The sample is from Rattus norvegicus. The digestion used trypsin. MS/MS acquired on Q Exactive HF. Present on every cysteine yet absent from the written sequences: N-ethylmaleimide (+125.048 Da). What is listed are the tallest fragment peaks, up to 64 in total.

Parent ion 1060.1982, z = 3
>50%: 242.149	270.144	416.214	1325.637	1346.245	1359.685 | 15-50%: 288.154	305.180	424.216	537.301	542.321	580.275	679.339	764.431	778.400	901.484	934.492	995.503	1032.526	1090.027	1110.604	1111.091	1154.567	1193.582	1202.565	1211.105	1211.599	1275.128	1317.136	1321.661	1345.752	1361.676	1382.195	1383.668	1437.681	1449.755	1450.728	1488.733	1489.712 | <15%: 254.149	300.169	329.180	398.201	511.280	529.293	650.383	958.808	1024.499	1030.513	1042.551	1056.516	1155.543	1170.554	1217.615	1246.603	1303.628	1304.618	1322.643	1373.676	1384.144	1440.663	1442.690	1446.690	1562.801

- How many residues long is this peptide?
  27 residues.

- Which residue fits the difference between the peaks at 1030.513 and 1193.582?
  gap=163.069; residue=tyrosine (Y); residue mass=163.063

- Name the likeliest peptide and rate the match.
  SSIQITGALEDQMNQLKQYEHNIINYK (prob. 0.99)

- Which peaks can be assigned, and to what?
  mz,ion
424.216,y3
537.301,y4
650.383,y5
764.431,y6
901.484,y7
1030.513,y8
1193.582,y9
1321.661,y10
1449.755,y11
1032.526,y16^2
1090.027,y17^2
1154.567,y18^2
1211.105,y19^2
1246.603,y20^2
1275.128,y21^2
1325.637,y22^2
1382.195,y23^2
288.154,b3
416.214,b4
529.293,b5
1303.628,y10-H2O
1304.618,y10-NH3
1202.565,y19-NH3^2
1317.136,y22-NH3^2
1373.676,y23-NH3^2
1437.681,y24-NH3^2
270.144,b3-H2O
398.201,b4-H2O
511.280,b5-H2O
242.149,int IQ
329.180,int SIQ
1211.599,y19^2 iso1
Probable co-eluting peptide: GM(ox)SLNLEPDNVGVVVFGNDK, charge 2, m/z 1060.52; its peaks: y6 679.339, y7 778.400, y9 934.492, y13 1359.685, y14 1488.733